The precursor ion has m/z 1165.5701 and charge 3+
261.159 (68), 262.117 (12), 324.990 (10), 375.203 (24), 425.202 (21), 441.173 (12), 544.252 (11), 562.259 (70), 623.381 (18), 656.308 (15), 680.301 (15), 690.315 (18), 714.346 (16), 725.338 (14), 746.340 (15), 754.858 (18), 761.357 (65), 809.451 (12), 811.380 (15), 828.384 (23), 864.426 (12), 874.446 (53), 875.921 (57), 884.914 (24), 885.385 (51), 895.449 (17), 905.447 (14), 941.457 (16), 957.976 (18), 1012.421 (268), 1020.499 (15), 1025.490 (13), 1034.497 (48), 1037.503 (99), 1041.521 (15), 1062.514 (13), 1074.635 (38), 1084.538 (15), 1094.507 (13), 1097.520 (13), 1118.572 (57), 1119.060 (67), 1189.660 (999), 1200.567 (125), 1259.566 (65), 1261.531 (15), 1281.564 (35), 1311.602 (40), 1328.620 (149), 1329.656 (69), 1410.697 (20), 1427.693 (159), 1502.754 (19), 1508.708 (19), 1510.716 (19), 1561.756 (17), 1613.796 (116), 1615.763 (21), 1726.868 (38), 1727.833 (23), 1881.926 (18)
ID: LFNPNDDGKEEPPTTLLWVQYYLAQHYDK [99%]
Modified residues: none
Chemical formula: C162H232N38O49
Monoisotopic mass: 3493.6830 Da
Mass error: +1.6 ppm
Bonds covered: 15 of 28
Organism: Homo sapiens
Observed mass: 3493.688 Da
Residues the ladder does not order: L1-F2, P4-E11, P12-T15, Y27-K29
Fragment ions: b2+ 261.159 | int FN 262.117 | b3+ 375.203 | y3+ 425.202 | int NPND 441.173 | y4-H2O+ 544.252 | y4+ 562.259 | y10-NH3++ 656.308 | y5+ 690.315 | y11++ 714.346 | y6+ 761.357 | b15++ 828.384 | y7+ 874.446 | b16-H2O++ 875.921 | b16++ 884.914 | b17++ 941.457 | y8-NH3+ 1020.499 | b18-H2O++ 1025.490 | b18++ 1034.497 | y8+ 1037.503 | y18++ 1118.572 | y9+ 1200.567 | b11+ 1259.566 | y10-NH3+ 1311.602 | y10+ 1328.620 | y11+ 1427.693 | y12+ 1613.796 | y13+ 1726.868 | b17+ 1881.926

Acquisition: The origin of the sample is Homo sapiens. Fragmentation type: HCD.